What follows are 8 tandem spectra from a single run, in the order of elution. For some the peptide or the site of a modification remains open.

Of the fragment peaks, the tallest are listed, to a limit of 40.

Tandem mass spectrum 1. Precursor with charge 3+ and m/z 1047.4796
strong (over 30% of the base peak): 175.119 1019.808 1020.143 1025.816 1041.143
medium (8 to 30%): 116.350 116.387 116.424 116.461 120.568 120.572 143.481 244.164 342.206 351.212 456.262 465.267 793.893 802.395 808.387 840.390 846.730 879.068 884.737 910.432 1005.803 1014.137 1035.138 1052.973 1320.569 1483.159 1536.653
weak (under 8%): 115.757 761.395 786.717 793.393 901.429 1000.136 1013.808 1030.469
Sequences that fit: {"ALTSDDDRPYADTDSM[Oxidation]PEVDLDVDRRR with an M+1 precursor": "uncertain"}
Observed mass: 3139.417 Da (M+1 peak)
Marked peaks:
  175.119 y1
  244.164 y3^2+
  351.212 y5^2+
  465.267 y7^2+
  802.395 y13^2+
  910.432 y15^2+
  1320.569 b12
  1536.653 b14
  1483.159 b26^2+
  342.206 y5-H2O^2+
  456.262 y7-H2O^2+
  793.393 y13-H2O^2+
  901.429 y15-H2O^2+
  1025.816 precursor-CH4SO^3+
  1041.143 precursor-H2O^3+
  793.893 y13-H2O^2+ iso1

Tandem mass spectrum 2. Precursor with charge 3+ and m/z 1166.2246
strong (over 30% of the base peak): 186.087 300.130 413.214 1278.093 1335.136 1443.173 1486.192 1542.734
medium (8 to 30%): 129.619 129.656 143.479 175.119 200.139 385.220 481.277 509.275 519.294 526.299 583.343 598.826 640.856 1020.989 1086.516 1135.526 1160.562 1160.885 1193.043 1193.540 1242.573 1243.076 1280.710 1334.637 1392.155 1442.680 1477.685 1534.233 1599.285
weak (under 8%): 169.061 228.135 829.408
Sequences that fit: unidentified
Observed mass: 3495.652 Da

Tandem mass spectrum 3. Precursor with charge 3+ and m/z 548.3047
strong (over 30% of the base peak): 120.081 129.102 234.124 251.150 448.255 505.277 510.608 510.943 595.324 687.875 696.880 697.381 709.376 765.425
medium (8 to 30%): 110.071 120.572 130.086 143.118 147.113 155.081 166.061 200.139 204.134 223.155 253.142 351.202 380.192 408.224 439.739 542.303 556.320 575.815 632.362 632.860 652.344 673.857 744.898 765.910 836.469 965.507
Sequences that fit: {"LHELK[Carbamidomethyl]EAGLFPGFK": "favoured"}
Observed mass: 1641.892 Da
Marked peaks:
  147.113 y1
  351.202 y3
  448.255 y4
  595.324 y5
  765.425 y7
  836.469 y8
  965.507 y9
  575.815 y10^2+
  632.362 y11^2+
  696.880 y12^2+
  510.608 y13^3+
  251.150 b2
  380.192 b3
  439.739 b7^2+
  129.102 y1-H2O
  130.086 y1-NH3
  687.875 y12-H2O^2+
  223.155 a2
  542.303 precursor-H2O^3+
  155.081 int(PG)
  110.071 Imm-H
  120.081 Imm-F
  510.943 y13^3+ iso1
  632.860 y11^2+ iso1
  697.381 y12^2+ iso1

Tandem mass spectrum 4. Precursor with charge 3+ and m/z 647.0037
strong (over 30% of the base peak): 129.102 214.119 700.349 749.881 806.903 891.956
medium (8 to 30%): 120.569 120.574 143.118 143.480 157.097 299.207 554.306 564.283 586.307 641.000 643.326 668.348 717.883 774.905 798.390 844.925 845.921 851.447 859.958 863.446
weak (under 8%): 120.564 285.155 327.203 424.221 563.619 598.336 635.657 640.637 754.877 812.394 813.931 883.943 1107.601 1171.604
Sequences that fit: {"GVGLNVNNPH[Carbamidomethyl]FLIM[Oxidation]QGR": "outside chance"}
Observed mass: 1937.989 Da
Marked peaks:
  1171.604 y9
  586.307 y9^2+
  643.326 y10^2+
  700.349 y11^2+
  749.881 y12^2+
  806.903 y13^2+
  863.446 y14^2+
  891.956 y15^2+
  157.097 b2
  214.119 b3
  327.203 b4
  1107.601 y9-CH4SO
  554.306 y9-CH4SO^2+
  668.348 y11-CH4SO^2+
  717.883 y12-CH4SO^2+
  774.905 y13-CH4SO^2+
  798.390 y13-NH3^2+
  859.958 y15-CH4SO^2+
  424.221 b5-NH3
  845.921 b15-NH3^2+
  129.102 a2
  299.207 a4
  641.000 precursor-H2O^3+
  285.155 int(GLN)

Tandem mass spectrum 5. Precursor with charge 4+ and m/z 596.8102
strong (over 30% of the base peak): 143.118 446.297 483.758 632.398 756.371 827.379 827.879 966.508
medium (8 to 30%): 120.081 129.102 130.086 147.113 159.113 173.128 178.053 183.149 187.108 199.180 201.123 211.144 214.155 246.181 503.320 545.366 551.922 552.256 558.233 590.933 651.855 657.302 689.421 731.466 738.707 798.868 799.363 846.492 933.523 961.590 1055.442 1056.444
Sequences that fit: {"[Carbamidomethyl]-IADKNADDRFFTSDVSVSLVK": "outside chance"}
Observed mass: 2383.212 Da
Marked peaks:
  147.113 y1
  246.181 y2
  446.297 y4
  545.366 y5
  632.398 y6
  731.466 y7
  846.492 y8
  933.523 y9
  738.707 y20^3+
  827.379 b14^2+
  551.922 b14^3+
  129.102 y1-H2O
  130.086 y1-NH3
  143.118 a1
  214.155 a2
  159.113 int(VS-CO)
  173.128 int(SL-CO)
  187.108 int(VS)
  201.123 int(SL)
  120.081 Imm-F
  552.256 b14^3+ iso1
  827.879 b14^2+ iso1

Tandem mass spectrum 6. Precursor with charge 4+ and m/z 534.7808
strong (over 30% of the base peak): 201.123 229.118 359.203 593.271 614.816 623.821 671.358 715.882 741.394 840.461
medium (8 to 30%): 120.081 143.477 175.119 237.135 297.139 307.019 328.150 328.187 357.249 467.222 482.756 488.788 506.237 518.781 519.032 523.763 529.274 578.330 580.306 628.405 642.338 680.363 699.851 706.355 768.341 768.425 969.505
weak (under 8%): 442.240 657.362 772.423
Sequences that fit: {"VHINGC[Propionamide]HTLLSLALSM[Oxidation]PSR": "favoured"}
Observed mass: 2135.094 Da
Marked peaks:
  175.119 y1
  359.203 y3
  506.237 y4
  593.271 y5
  297.139 y5^2+
  706.355 y6
  237.135 b2
  467.222 b8^2+
  523.763 b9^2+
  580.306 b10^2+
  623.821 b11^2+
  680.363 b12^2+
  715.882 b13^2+
  772.423 b14^2+
  442.240 y4-CH4SO
  529.274 y5-CH4SO
  614.816 b11-H2O^2+
  671.358 b12-H2O^2+
  518.781 precursor-CH4SO^4+
  201.123 int(LS)
  519.032 precursor-CH4SO^4+ iso1

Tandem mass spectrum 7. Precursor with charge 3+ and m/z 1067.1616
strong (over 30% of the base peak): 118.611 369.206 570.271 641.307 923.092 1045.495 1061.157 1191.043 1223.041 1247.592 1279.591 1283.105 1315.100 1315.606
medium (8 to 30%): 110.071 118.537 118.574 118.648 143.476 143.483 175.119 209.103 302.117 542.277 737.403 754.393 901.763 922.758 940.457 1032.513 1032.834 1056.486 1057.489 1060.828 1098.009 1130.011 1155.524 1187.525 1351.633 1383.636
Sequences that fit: {"MSTLHALADM[Oxidation]FSSSYLSQSLC[Carbamidomethyl]DTFASRR with an M+1 precursor": "probable"}
Explained intensity: 77%; Observed mass: 3198.463 Da (M+1 peak)
Marked peaks:
  175.119 y1
  737.403 y6
  369.206 y6^2+
  1056.486 y18^2+
  1130.011 y19^2+
  1187.525 y20^2+
  1223.041 y21^2+
  1279.591 y22^2+
  1315.100 y23^2+
  1383.636 y24^2+
  570.271 b5
  641.307 b6
  754.393 b7
  940.457 b9
  1098.009 y19-CH4SO^2+
  1155.524 y20-CH4SO^2+
  1191.043 y21-CH4SO^2+
  1247.592 y22-CH4SO^2+
  1283.105 y23-CH4SO^2+
  1351.633 y24-CH4SO^2+
  302.117 b3-H2O
  542.277 a5
  1045.495 precursor-CH4SO^3+
  1060.828 precursor-H2O^3+
  1061.157 precursor-NH3^3+
  209.103 int(HA)
  110.071 Imm-H
  1315.606 y23^2+ iso1

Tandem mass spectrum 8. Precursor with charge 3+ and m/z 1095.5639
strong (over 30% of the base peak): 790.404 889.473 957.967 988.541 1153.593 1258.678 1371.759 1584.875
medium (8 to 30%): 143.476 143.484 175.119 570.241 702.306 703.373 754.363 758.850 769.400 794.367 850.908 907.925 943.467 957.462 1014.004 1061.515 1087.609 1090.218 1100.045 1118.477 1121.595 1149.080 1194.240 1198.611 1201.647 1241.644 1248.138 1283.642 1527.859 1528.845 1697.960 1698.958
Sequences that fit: {"M[Oxidation]KPGC[Carbamidomethyl]EQFAVAAD[Dehydrated]IALGGVLGNVVVSTQDIAR": "outside chance", "M[Oxidation]KPGC[Carbamidomethyl]E[Dehydrated]QFAVAADIALGGVLGNVVVSTQDIAR": "outside chance"}
Observed mass: 3283.670 Da
Marked peaks for the first candidate:
  175.119 y1
  703.373 y6
  790.404 y7
  889.473 y8
  988.541 y9
  1087.609 y10
  1201.647 y11
  1258.678 y12
  1371.759 y13
  1527.859 y15
  1584.875 y16
  1697.960 y17
  702.306 b13^2+
  758.850 b14^2+
  794.367 b15^2+
  850.908 b16^2+
  907.925 b18^2+
  957.462 b19^2+
  1014.004 b20^2+
  1149.080 b23^2+
  1198.611 b24^2+
  1248.138 b25^2+
  1241.644 y12-NH3
  957.967 b19^2+ iso1
  1698.958 y17 iso1

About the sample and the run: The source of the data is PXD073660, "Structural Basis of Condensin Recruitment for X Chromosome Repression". organism=Caenorhabditis elegans. The sample: treatment: BS3 cross-linking; dose: 0.5 mM BS3; extract: in-gel trypsin digest of cross-linked bands. Digestion: trypsin. Recorded on Orbitrap Ascend.